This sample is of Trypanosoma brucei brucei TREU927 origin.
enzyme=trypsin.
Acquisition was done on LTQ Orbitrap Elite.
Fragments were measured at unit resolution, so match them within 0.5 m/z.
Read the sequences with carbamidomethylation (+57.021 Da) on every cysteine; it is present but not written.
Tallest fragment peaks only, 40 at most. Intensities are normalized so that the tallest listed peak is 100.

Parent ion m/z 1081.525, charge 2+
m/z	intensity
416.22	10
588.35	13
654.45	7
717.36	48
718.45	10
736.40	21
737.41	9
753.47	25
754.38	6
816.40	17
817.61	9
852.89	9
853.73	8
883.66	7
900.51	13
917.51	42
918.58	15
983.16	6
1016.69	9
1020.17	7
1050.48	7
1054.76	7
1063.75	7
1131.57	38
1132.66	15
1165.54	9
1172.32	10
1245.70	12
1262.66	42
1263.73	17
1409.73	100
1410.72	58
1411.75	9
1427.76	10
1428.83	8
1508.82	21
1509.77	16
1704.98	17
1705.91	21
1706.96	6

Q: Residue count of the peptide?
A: A total of 20 residues.

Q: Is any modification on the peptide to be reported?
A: Modifications to report: none.

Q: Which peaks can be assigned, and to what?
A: 416.22 -> y4, 588.35 -> y6 +GD, 717.36 -> y7 +E, 816.40 -> y8 +V, 917.51 -> y9 +T, 1016.69 -> y10 +V, 1131.57 -> y11 +D, 1262.66 -> y12 +M, 1409.73 -> y13 +F, 1508.82 -> y14 +V, 1704.98 -> y16 +PV, 852.89 -> y16++, 654.45 -> b6, 753.47 -> b7 +V, 900.51 -> b8 +F, 1245.70 -> b11 +MDV, 736.40 -> b7-NH3, 883.66 -> b8-NH3, 1427.76 -> b13-H2O, 718.45 -> y7 isotope, 737.41 -> b7-NH3 isotope, 754.38 -> b7 isotope, 918.58 -> y9 isotope, 1132.66 -> y11 isotope, 1263.73 -> y12 isotope, 1410.72 -> y13 isotope, 1428.83 -> b13-H2O isotope, 1509.77 -> y14 isotope, 1705.91 -> y16 isotope

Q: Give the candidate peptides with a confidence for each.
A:
1. DEVNPVVFMDVTVEGDALGR (prob. 0.99)